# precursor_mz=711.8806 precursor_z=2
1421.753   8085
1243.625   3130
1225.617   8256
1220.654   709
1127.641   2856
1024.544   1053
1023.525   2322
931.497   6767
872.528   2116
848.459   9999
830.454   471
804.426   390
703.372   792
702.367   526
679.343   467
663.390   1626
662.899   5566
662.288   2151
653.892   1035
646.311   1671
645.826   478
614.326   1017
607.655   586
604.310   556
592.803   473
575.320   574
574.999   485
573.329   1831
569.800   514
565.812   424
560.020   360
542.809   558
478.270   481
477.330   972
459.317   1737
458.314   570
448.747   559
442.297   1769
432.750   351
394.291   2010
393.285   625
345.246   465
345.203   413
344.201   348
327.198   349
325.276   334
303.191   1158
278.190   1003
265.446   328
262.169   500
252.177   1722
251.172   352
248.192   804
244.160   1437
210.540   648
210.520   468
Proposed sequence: K[+4.0251]EK[+4.0251]T[+79.9663]PATTPEAR[+6.0201] - 0.99
Chemical formula: C50[13C]6H90[2H]8N17O23P
Explained intensity: 49%
Cleavages seen: 6 of 11
Source protein: THO complex subunit 2 (THOC2, Q8NI27)
Location: 1282-1293
Residues whose order the peaks leave open: P5-T8, P9-E10, A11-R12
Peak annotations: {"848.46": "y8", "1225.62": "b11-NH3", "931.50": "y9-H3PO4", "662.90": "prec-H3PO4++", "394.29": "b3", "252.18": "y2", "663.39": "prec-H3PO4++ isotope", "244.16": "b2-H2O", "1024.54": "b9-H2O", "477.33": "b4-H3PO4", "703.37": "prec-NH3++", "575.32": "b4", "262.17": "b2", "478.27": "y4", "645.83": "y11++", "830.45": "y8-H2O"}

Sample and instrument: Species sampled: Homo sapiens. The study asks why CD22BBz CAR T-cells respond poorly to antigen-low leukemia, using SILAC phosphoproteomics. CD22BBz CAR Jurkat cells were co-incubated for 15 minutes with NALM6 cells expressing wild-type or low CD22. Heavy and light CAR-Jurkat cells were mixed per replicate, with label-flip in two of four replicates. The peptides result from digestion with trypsin. The data come from Q Exactive HF-X. These are deconvoluted peaks, so an ion of higher charge, the precursor included, can appear at its 1+ m/z.